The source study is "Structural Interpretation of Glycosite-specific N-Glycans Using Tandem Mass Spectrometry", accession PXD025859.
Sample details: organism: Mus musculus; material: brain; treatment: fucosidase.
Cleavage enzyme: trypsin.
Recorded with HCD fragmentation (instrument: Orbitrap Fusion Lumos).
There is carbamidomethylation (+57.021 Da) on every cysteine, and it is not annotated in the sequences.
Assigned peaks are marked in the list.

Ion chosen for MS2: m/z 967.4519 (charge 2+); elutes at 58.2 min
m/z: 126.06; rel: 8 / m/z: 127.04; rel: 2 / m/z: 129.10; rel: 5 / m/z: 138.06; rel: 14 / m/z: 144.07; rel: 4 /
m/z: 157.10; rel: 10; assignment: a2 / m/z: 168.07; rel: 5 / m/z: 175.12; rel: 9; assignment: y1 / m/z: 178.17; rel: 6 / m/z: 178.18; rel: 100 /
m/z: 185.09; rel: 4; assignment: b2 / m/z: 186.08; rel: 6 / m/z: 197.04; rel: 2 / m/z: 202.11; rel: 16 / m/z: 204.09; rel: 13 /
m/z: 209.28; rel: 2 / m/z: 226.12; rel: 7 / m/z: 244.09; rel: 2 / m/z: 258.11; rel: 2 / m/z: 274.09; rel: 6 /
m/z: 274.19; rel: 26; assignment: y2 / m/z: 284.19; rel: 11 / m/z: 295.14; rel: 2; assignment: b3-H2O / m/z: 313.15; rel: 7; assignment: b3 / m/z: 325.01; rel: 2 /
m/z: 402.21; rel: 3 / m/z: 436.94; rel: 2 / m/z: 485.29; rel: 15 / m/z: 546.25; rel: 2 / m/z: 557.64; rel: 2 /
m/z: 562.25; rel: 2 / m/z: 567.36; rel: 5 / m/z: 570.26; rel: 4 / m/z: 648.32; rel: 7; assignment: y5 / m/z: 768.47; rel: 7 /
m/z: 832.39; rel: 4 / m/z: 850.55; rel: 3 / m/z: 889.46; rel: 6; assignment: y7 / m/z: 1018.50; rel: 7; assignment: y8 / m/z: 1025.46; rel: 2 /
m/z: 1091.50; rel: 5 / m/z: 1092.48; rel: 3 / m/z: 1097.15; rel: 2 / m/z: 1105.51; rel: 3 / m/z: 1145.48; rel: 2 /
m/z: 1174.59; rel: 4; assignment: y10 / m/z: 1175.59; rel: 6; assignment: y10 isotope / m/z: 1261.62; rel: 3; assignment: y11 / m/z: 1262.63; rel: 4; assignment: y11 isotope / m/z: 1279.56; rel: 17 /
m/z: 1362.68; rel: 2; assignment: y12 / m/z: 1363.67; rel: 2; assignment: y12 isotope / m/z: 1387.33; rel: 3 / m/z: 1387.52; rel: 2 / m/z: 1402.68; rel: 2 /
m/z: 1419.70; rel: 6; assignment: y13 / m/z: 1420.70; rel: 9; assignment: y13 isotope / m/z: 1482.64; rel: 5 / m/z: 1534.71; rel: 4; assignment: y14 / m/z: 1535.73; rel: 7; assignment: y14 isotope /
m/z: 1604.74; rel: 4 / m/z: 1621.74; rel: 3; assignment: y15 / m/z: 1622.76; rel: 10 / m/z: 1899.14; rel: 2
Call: SPQSN[Deamidated]GTSGVEQICVDVR
Assignment confidence: possible
Measured neutral mass: 1932.889 Da